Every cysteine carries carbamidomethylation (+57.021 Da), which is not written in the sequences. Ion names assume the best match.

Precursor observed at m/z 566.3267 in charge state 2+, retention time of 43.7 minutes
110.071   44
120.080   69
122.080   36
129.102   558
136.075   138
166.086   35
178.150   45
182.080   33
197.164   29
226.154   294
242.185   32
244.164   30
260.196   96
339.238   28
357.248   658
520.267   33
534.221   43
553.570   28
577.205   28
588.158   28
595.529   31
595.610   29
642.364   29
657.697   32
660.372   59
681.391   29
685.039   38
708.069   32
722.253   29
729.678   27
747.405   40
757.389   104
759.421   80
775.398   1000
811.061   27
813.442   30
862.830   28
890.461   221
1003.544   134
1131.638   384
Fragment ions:
* 260.196 = y2 +KL
* 357.248 = y3 +P
* 759.421 = y7
* 890.461 = y8 +M
* 1003.544 = y9 +L
* 242.185 = b2 +KL
* 660.372 = b6
* 775.398 = b7 +D
* 339.238 = y3-H2O
* 642.364 = b6-H2O
* 757.389 = b7-H2O
* 747.405 = a7
* 1131.638 = parent
* 226.154 = int. PK
Proposed sequence: KLMSTVDPKL
How sure: almost certain, 99%
Modifications: none
Formula: C50H90N12O15S
Calculated mass: 1130.6369 Da
Precursor mass error: +1.7 ppm
Matched intensity: 68%
Bond coverage: 6 of 9
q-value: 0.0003
Source protein: Serine/arginine-rich splicing factor 11 (SRSF11, Q05519)
Protein positions: 189-198

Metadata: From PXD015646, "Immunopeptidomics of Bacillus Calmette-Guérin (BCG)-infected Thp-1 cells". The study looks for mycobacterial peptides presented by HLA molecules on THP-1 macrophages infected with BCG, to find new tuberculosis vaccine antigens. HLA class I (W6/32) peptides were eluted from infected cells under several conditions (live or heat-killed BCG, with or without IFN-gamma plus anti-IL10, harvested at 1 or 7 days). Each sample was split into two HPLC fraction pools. The sample: organism: Homo sapiens infected with Mycobacterium bovis BCG; strain: THP-1; material: macrophage-like cells (PMA-differentiated); treatment: infection with BCG-GFP; extract: HLA class I-bound peptides (W6/32 immunoprecipitation); fraction: pooled odd HPLC fractions. A protease was not used on the sample before the peptides were measured. Spectrometer: Orbitrap Fusion Lumos.